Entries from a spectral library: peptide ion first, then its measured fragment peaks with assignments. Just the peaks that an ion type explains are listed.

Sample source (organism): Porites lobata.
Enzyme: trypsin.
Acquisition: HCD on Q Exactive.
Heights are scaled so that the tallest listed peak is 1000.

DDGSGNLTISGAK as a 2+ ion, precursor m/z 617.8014
86.097 = 463 (Imm-L/I)
88.040 = 326 (a1)
129.102 = 799 (y1-18)
130.086 = 352 (y1-17)
145.061 = 196 (int(GS))
147.113 = 1000 (y1)
197.128 = 94 (int(LT-18))
201.124 = 220 (y2-17)
203.066 = 452 (a2)
215.139 = 95 (int(LT))
218.150 = 105 (y2)
231.061 = 936 (b2)
275.171 = 271 (y3)
288.082 = 393 (b3)
357.104 = 128 (b4-18)
362.203 = 796 (y4)
375.115 = 139 (b4)
414.126 = 101 (b5-18)
475.287 = 389 (y5)
493.766 = 97 (y11-18^2+)
576.335 = 915 (y6)
689.419 = 397 (y7)
803.461 = 281 (y8)
860.483 = 657 (y9)
947.514 = 224 (y10)
1004.536 = 260 (y11)
Conf.: 99%

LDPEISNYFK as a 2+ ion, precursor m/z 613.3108
86.097 = 521 (Imm-L/I)
102.055 = 91 (Imm-E)
120.081 = 458 (Imm-F)
129.102 = 264 (y1-18)
130.086 = 73 (y1-17)
136.076 = 94 (Imm-Y)
147.113 = 204 (y1)
185.092 = 28 (int(DP-28))
199.108 = 314 (int(PE-28))
201.123 = 288 (a2)
202.082 = 31 (int(SN))
213.087 = 37 (int(DP))
227.102 = 555 (int(PE))
229.118 = 167 (b2)
294.181 = 88 (y2)
340.186 = 77 (int(PEI))
342.129 = 56 (int(DPE))
365.145 = 46 (int(SNY))
457.243 = 36 (y3)
490.248 = 55 (y8-18^2+)
499.253 = 1000 (y8^2+)
571.288 = 34 (y4)
658.319 = 236 (y5)
704.325 = 56 (int(PEISNY))
771.403 = 451 (y6)
900.445 = 269 (y7)
997.498 = 234 (y8)
Conf.: 99%

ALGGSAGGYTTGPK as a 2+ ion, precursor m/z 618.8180
86.097 = 661 (Imm-L/I)
129.102 = 152 (y1-18)
136.076 = 166 (Imm-Y)
147.113 = 157 (y1)
157.134 = 1000 (a2)
171.113 = 72 (int(LG))
185.128 = 399 (b2)
186.087 = 60 (int(AGG))
202.082 = 82 (int(GGS))
228.134 = 68 (int(LGG))
242.150 = 86 (b3)
244.165 = 109 (y2)
301.187 = 65 (y3)
402.235 = 78 (y4)
503.284 = 95 (y5)
723.368 = 122 (y7)
780.388 = 390 (y8)
851.426 = 209 (y9)
938.455 = 102 (y10)
995.476 = 83 (y11)
1052.501 = 420 (y12)
Conf.: 99%